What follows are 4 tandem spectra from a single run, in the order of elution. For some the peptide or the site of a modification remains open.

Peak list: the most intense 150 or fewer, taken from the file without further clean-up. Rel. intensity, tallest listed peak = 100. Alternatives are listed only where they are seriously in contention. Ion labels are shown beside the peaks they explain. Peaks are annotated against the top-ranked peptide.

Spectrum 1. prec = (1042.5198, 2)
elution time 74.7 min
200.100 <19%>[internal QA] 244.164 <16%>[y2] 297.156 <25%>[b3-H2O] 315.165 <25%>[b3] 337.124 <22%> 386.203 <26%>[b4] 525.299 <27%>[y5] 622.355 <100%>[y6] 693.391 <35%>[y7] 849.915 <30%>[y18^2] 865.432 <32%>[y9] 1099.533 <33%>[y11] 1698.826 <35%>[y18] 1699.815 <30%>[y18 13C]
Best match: VSQAPGGTSSISFGDAPPPSPK
Conf.: very likely
Protein match: EF-hand domain-containing protein (CHLRE_03g197500v5, A0A2K3DYQ5)

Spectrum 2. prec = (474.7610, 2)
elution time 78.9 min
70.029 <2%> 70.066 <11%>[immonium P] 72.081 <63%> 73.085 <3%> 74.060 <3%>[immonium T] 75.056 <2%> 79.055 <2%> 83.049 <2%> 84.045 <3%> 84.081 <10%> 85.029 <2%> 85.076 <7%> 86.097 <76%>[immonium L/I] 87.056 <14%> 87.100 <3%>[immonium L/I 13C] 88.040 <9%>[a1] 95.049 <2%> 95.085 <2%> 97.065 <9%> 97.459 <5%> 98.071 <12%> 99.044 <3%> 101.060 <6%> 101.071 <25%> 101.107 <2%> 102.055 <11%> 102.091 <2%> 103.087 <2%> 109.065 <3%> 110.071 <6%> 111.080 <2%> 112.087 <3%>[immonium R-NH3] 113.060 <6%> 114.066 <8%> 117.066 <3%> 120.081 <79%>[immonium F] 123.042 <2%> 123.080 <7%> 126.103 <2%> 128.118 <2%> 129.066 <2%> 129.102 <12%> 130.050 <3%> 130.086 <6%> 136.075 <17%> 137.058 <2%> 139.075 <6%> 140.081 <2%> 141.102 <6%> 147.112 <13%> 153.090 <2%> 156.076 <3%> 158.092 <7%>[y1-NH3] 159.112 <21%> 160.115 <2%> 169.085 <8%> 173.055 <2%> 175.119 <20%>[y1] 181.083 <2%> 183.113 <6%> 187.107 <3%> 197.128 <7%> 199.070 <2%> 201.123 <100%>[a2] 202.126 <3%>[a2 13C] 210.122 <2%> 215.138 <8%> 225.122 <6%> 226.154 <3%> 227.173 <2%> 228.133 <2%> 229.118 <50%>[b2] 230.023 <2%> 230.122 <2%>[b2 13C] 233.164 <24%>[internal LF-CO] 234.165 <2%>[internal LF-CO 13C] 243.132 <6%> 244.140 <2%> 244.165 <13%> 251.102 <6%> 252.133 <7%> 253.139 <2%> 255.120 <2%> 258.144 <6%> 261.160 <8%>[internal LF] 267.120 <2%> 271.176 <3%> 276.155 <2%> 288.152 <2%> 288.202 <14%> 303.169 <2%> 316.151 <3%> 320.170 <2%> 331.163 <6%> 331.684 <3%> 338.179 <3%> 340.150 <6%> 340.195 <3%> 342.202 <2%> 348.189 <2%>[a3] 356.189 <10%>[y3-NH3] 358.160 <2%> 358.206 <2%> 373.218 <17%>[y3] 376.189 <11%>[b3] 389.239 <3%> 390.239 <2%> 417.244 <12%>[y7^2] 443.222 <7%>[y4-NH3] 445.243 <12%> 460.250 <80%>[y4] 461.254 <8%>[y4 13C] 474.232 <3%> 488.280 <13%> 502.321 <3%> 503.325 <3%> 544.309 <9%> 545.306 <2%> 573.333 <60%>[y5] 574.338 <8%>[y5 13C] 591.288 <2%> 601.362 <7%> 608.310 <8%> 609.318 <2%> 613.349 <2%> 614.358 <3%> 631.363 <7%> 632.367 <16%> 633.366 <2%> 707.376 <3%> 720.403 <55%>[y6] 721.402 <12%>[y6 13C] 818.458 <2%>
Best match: DLFISPTR
Conf.: near certain
Protein match: GHMP kinase N-terminal domain-containing protein (CHLRE_02g145050v5, A8J0V1)
Looks chimeric with: ELDYLDGAVSNPK/3 at m/z 474.24, with y1 147.112, b2 243.132, y2 244.165, b3 358.160, y3 358.206, y4 445.243, y5 544.309

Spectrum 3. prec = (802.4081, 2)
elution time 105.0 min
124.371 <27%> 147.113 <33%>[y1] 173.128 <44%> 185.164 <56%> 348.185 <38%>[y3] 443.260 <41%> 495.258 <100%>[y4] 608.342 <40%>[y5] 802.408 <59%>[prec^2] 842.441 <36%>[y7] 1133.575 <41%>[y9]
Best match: VGGSGLYQYALFNSK
Conf.: very likely
Protein match: Pherophorin domain-containing protein (CHLRE_07g330750v5, A0A2K3DJV6)

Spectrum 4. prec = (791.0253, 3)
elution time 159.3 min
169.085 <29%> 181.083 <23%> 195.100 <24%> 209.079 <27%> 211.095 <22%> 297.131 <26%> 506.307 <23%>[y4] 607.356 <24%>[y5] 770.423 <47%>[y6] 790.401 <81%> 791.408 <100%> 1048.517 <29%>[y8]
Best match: EM(ox)GLAFDEWDLDYYTALFR
Conf.: toss-up

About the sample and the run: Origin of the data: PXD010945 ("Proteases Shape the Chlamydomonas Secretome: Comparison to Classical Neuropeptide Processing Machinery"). Organism(s): Chlamydomonas reinhardtii. Sample details: material: soluble secretome of mating gametes; extract: SDS-PAGE gel slice, tryptic digest. The protein sample was treated with trypsin for digestion. For these measurements the instrument was Orbitrap Fusion.